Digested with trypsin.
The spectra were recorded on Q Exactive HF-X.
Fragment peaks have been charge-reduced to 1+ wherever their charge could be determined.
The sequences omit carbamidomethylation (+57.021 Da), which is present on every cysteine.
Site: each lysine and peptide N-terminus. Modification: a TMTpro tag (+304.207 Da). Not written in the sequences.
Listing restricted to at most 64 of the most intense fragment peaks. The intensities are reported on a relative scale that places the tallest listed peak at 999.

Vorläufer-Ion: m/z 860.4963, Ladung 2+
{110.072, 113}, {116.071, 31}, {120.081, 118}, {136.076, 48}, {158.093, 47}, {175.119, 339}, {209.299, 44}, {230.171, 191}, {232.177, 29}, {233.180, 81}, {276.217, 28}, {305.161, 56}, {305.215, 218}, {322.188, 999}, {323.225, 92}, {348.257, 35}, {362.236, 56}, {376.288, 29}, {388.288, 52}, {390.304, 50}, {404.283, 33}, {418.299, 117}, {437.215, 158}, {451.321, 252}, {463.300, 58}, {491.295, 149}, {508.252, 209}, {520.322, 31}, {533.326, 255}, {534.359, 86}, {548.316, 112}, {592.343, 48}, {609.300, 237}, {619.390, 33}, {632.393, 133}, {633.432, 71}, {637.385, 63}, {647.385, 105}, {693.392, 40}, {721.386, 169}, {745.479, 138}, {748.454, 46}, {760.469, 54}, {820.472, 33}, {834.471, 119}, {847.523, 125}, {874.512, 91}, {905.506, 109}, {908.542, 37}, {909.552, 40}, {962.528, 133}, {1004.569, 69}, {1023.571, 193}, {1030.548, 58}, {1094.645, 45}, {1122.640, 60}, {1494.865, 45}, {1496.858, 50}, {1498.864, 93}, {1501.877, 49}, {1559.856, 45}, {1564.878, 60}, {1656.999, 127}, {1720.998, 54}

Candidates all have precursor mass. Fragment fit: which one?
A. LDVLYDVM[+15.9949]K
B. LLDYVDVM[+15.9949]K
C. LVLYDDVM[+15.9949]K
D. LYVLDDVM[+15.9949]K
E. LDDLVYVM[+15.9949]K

A. b and y ions matched in the spectrum: 8 for A, 5 for B, 5 for C, 5 for D and 5 for E.

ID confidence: 0.99
Peaks accounted for: [(136.076, "imm Y"), (305.215, "tag ion"), (390.304, "a1"), (418.299, "b1"), (451.321, "y1"), (533.326, "b2"), (534.359, "y2-CH4SO"), (632.393, "b3"), (745.479, "b4"), (748.454, "y4-CH4SO"), (908.542, "b5"), (909.552, "b5 isotope"), (1023.571, "b6"), (1094.645, "a7"), (1122.640, "b7")]